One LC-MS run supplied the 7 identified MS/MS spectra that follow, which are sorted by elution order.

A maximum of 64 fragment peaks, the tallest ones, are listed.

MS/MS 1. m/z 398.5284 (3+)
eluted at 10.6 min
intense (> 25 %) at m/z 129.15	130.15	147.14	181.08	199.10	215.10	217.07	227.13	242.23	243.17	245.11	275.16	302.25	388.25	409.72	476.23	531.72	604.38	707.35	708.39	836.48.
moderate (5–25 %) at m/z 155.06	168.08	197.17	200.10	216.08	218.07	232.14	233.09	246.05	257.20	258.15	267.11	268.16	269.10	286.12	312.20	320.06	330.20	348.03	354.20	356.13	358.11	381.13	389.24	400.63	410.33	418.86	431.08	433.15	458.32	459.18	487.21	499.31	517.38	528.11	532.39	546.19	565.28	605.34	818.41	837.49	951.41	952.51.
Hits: {"LEDECSELKK": "probable"}
Precursor neutral mass: 1192.563 Da
Peak annotations:
129.15	y1-H2O
147.14	y1
215.10	a2
243.17	b2
257.20	y2-H2O
275.16	y2
330.20	a3 or b6-H2O^2+
354.20	y6^2+
358.11	b3
388.25	y3
389.24	y3 M+1
418.86	y7^2+
459.18	a4
476.23	y8^2+
487.21	b4
499.31	y4-H2O
517.38	y4
604.38	y5
605.34	y5 M+1
707.35	y6
708.39	y6 M+1
836.48	y7
837.49	y7 M+1
951.41	y8

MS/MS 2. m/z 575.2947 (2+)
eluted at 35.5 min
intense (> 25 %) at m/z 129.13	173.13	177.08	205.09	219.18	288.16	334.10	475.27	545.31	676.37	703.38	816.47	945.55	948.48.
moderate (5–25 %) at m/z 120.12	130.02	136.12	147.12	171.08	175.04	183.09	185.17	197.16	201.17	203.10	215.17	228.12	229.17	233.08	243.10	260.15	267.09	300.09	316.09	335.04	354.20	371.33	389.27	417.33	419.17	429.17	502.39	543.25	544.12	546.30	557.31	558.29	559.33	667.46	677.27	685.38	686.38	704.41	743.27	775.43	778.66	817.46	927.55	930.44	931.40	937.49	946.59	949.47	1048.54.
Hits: {"TCEIEVSQLK": "probable"}
Source protein: Titin (TTN, Q8WZ42) | Precursor neutral mass: 1148.575 Da
Peak annotations:
129.13	y1-H2O
147.12	y1
177.08	a2
205.09	b2
260.15	y2
316.09	b3-H2O
334.10	b3
419.17	a4
429.17	b4-H2O
475.27	y4
557.31	y5-NH3
685.38	y6-H2O
703.38	y6
704.41	y6 M+1
816.47	y7
817.46	y7 M+1
927.55	y8-H2O
945.55	y8
946.59	y8 M+1
1048.54	y9

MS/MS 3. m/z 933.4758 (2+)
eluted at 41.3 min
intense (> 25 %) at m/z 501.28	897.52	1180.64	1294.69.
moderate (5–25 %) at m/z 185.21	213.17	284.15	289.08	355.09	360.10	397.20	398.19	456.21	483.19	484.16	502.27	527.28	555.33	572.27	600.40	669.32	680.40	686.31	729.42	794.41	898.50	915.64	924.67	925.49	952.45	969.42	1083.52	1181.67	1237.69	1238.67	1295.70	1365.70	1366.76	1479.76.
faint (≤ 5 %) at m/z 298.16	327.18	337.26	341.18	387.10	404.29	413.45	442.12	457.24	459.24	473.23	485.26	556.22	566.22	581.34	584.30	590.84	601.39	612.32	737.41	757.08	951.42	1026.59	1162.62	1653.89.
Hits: {"VLACNAGGPGEPAEVPGTVK": "probable"}
Source protein: Titin (TTN, Q8WZ42) | Precursor neutral mass: 1864.937 Da
Peak annotations:
185.21	a2
213.17	b2
284.15	b3
404.29	y4
473.23	a5
483.19	b5-H2O
501.28	y5 or b5
555.33	b6-NH3
556.22	b6-NH3 M+1
572.27	b6
590.84	y12^2+
600.40	y6
612.32	b7-NH3
669.32	b8-NH3
686.31	b8
729.42	y7
897.52	y9
898.50	y9 M+1
924.67	precursor-H2O^2+
951.42	b11-H2O
952.45	b11-NH3
969.42	b11
1026.59	y10
1083.52	y11
1162.62	y12-H2O
1180.64	y12
1181.67	y12 M+1
1237.69	y13
1294.69	y14
1295.70	y14 M+1
1365.70	y15 or b15
1479.76	y16
1653.89	y18

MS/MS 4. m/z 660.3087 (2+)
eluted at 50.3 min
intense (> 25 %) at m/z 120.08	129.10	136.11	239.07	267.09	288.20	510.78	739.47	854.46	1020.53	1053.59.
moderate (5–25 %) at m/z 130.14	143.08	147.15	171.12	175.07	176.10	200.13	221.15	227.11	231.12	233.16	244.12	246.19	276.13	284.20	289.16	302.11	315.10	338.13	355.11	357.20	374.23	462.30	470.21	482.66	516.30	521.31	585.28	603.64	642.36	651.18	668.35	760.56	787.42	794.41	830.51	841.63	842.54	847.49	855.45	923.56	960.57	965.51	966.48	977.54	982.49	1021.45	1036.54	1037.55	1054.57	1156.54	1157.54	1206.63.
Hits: {"YCAQDAFFQVK": "probable"}
Source protein: Delta(3,5)-Delta(2,4)-dienoyl-CoA isomerase, mitochondrial (ECH1, Q13011) | Precursor neutral mass: 1318.603 Da
Peak annotations:
120.08	F immonium
129.10	y1-H2O
147.15	y1
239.07	a2
246.19	y2
267.09	b2
338.13	b3
357.20	y3-NH3
374.23	y3
521.31	y4
651.18	precursor-H2O^2+
668.35	y5
739.47	y6
854.46	y7
855.45	y7 M+1
965.51	y8-NH3
966.48	y8-NH3 M+1
982.49	y8
1036.54	y9-NH3
1037.55	y9-NH3 M+1
1053.59	y9
1054.57	y9 M+1
1156.54	y10
1157.54	y10 M+1

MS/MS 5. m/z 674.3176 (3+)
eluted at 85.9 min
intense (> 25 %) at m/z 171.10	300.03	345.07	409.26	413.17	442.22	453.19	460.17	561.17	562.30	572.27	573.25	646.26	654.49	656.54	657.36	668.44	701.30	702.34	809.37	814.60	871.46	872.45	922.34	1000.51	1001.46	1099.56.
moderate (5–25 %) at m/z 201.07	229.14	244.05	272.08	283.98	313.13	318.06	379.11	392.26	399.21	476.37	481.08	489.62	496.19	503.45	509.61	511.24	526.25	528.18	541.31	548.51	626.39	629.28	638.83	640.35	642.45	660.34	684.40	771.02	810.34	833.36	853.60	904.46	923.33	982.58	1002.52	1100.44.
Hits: {"STEYPCAGLVEGLEYSFR": "probable"}
Source protein: Titin (TTN, Q8WZ42) | Precursor neutral mass: 2019.931 Da
Peak annotations:
171.10	b2-H2O
318.06	b3
392.26	y3-NH3
409.26	y3
481.08	b4
511.24	b10^2+
541.31	y9-H2O^2+
572.27	y4
573.25	y4 M+1
626.39	y11-H2O^2+
668.44	precursor-H2O^3+
701.30	y5
702.34	y5 M+1
771.02	y14^2+
809.37	b8
810.34	b8 M+1
814.60	y6
871.46	y7
872.45	y7 M+1
904.46	b9-H2O
922.34	b9
923.33	b9 M+1
1000.51	y8
1099.56	y9
1100.44	y9 M+1

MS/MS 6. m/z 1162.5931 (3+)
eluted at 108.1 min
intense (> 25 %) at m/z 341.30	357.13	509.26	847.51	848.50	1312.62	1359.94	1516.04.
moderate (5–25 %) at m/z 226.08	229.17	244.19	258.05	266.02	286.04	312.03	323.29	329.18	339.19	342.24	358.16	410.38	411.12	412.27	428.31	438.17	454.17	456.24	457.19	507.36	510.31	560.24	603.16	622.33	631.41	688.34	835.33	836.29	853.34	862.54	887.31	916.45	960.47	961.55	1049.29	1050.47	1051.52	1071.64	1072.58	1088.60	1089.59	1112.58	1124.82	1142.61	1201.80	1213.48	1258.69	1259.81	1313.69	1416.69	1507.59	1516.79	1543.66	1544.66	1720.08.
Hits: {"AGEVVPPAMYQFSQYVCQQTGLQIPQLPAPPK": "probable"}
Source protein: MICOS complex subunit MIC13 (MICOS13, Q5XKP0) | Precursor neutral mass: 3484.757 Da
Peak annotations:
226.08	y2-H2O
244.19	y2
258.05	b3
329.18	a4
339.19	b4-H2O
341.30	y3
357.13	b4
358.16	b4 M+1
438.17	b5-H2O
456.24	b5
457.19	b5 M+1
509.26	y5
510.31	y5 M+1
622.33	y6
847.51	y8
848.50	y8 M+1
960.47	y9
961.55	y9 M+1
1071.64	y10-NH3
1088.60	y10
1089.59	y10 M+1
1201.80	y11
1258.69	y12
1259.81	y12 M+1
1359.94	y13 or b25-H2O^2+
1516.04	y27^2+

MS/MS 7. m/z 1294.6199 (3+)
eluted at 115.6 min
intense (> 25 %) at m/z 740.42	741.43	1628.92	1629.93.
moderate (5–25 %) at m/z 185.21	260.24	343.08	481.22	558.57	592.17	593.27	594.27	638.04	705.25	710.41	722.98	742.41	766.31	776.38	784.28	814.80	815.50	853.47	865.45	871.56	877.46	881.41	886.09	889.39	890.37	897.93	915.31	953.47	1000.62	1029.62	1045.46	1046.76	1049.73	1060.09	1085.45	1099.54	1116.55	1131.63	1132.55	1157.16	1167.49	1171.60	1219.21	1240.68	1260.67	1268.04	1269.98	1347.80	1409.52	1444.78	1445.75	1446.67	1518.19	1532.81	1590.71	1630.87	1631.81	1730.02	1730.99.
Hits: {"MLDNFYNFASSFAVSQAQMTPSPSEMFIPANVVLK": "probable"}
Intensity explained: 55% | Source protein: Protein Hikeshi (HIKESHI, Q53FT3) | Precursor neutral mass: 3880.838 Da
Peak annotations:
260.24	y2
722.98	y13^2+
740.42	y7
741.43	y7 M+1
766.31	b6-H2O
784.28	b6
853.47	y8
865.45	y16^2+
881.41	b7-NH3
1000.62	y9
1045.46	b8
1099.54	b9-NH3
1116.55	b9
1131.63	y10
1260.67	y11
1268.04	b23^2+
1347.80	y12
1444.78	y13
1445.75	y13 M+1
1590.71	b14-NH3
1628.92	y15
1629.93	y15 M+1
1730.02	y16
1730.99	y16 M+1

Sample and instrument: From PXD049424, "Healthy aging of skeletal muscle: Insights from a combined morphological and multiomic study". In terms of species, the sample is from Homo sapiens. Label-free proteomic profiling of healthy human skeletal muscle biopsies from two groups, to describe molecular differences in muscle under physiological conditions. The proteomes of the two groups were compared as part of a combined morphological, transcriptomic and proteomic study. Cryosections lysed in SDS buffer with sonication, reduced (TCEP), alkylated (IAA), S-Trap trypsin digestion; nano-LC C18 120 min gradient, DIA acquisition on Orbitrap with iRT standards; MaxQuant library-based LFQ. The sample: material: skeletal muscle biopsy; clinical group: healthy (no neuromuscular disorder); extract: whole tissue protein lysate, tryptic digest. The protease used was trypsin. The mass spectrometer used was Orbitrap Fusion Lumos, with HCD as the fragmentation method. Low-resolution MS/MS; allow 0.5 m/z on fragment masses.